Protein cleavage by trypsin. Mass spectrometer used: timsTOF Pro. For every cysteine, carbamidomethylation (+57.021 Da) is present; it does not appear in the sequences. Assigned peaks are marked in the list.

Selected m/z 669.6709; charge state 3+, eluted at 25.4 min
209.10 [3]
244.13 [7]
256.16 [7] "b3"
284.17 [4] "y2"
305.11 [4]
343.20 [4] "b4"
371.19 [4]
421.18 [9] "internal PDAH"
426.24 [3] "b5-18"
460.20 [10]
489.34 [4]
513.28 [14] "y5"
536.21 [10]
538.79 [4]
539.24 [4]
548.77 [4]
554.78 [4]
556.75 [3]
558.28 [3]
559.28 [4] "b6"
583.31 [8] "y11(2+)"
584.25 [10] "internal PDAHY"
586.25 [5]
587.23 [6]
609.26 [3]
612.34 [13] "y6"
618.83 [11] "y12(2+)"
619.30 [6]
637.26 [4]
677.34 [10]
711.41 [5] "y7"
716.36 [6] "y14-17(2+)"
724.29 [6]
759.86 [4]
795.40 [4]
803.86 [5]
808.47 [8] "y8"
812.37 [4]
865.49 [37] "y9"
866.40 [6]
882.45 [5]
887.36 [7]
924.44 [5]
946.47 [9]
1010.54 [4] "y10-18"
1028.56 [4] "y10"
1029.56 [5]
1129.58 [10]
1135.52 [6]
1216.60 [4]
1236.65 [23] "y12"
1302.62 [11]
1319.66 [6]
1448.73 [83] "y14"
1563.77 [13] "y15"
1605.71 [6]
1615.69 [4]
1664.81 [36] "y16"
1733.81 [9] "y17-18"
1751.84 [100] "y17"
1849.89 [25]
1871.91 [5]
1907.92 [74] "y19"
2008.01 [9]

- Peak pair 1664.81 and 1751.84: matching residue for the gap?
  The interval measures 87.03 and matches serine (S), residue mass 87.03.

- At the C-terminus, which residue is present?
  The residue is lysine (K).

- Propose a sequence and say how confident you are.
  VGVSTDPDAHYGPVVSAAHK
Match confidence: almost certain

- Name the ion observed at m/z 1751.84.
  Peak at m/z 1751.84, assigned y17: the last 17 residues (STDPDAHYGPVVSAAHK), charge 1+.

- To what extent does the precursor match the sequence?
  A theoretical m/z of 669.6692 puts the error at +2.5 ppm.